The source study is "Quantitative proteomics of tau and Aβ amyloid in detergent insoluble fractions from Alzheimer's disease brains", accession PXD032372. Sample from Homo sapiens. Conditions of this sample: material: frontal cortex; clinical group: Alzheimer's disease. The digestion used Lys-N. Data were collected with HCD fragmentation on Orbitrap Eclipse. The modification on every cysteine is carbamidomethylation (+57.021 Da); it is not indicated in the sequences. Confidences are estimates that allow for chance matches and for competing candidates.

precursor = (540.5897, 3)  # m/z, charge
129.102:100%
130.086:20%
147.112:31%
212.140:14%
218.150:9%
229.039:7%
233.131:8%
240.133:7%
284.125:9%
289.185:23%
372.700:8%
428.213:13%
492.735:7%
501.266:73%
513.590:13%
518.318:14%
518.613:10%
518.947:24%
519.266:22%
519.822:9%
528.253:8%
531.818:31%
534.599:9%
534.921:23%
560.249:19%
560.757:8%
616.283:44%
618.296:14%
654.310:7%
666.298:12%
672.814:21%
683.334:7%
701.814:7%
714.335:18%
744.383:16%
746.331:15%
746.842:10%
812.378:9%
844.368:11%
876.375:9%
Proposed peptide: KM(+15.99)LGGDEEKDPDAAK, very strong
Modifications: oxidation on M2
Elemental formula: C66H110N18O27S
Monoisotopic mass: 1618.7509 Da
Precursor mass error: -2.2 ppm
Backbone bonds with an ion: 9 of 14
From protein: Complexin-1 (CPLX1, O14810)
Organism: Homo sapiens
Annotation: 129.102 y1-H2O | 130.086 y1-NH3 | 147.112 y1 | 212.140 b2-CH4SO | 218.150 y2 | 284.125 int(PDA) | 289.185 y3 | 372.700 y7 2+ | 428.213 y8-H2O 2+ | 492.735 y9-H2O 2+ | 501.266 y5 | 534.921 precursor-NH3 3+ | 560.249 b10 2+ | 616.283 y6 | 618.296 b6 | 666.298 b12 2+ | 672.814 y13 2+ | 683.334 b7-CH4SO | 701.814 b13 2+ | 714.335 y14-CH4SO 2+ | 744.383 y7 | 746.331 y14 2+ | 812.378 b8-CH4SO | 876.375 b8